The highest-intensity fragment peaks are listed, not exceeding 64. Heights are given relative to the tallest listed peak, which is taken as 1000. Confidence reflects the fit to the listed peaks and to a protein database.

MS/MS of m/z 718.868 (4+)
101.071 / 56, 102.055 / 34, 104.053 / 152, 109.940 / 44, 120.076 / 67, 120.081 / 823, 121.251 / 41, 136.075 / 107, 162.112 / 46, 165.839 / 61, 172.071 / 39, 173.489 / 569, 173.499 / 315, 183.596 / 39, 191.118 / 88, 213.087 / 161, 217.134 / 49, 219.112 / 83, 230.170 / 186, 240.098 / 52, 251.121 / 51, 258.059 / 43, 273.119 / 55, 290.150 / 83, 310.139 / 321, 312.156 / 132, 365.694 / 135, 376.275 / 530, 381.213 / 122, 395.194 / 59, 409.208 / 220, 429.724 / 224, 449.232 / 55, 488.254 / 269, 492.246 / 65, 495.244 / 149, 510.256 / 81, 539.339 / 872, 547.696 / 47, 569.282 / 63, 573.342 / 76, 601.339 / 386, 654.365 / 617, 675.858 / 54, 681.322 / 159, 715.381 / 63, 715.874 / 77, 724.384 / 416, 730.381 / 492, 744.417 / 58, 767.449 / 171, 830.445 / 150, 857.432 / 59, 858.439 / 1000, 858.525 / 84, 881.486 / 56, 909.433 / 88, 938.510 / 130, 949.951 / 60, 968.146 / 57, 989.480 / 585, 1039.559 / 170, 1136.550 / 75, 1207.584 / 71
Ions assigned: 376.275 y1, 539.339 y2, 654.365 y3, 767.449 y4, 881.486 y5, 938.510 y6, 1039.559 y7, 675.858 y10²⁺, 724.384 y11²⁺, 488.254 b2, 601.339 b3, 730.381 b4, 858.439 b5, 989.480 b6, 1136.550 b7, 1207.584 b8, 715.381 y11-H2O²⁺, 715.874 y11-NH3²⁺, 573.342 a3, 830.445 a5, 172.071 internal GN, 191.118 internal FA-CO, 213.087 internal PD, 219.112 internal FA, 273.119 internal TGN, 290.150 internal FAA, 310.139 internal PPD, 312.156 internal PDV, 409.208 internal PPDV, 510.256 internal PPDVT, 101.071 Q immonium, 102.055 E immonium, 104.053 M immonium, 120.081 F immonium, 136.075 Y immonium, 230.170 intact tag
Peptide: [+229.1629]-EEIEQMFAAFPPDVTGNLDYK[+229.1629]
Confidence: very strong, 99%
Molecular formula: C125[13C]8H200N26[15N]2O40S; Theoretical neutral mass: 2871.4406 Da; Share of listed intensity explained: 76%

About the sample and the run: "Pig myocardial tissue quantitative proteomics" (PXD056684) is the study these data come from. Material from Sus scrofa domesticus was analysed. Experimental condition: strain: Large White; material: myocardial tissue. For digestion, trypsin was used. The measurements used Orbitrap Fusion as the mass spectrometer and HCD for fragmentation.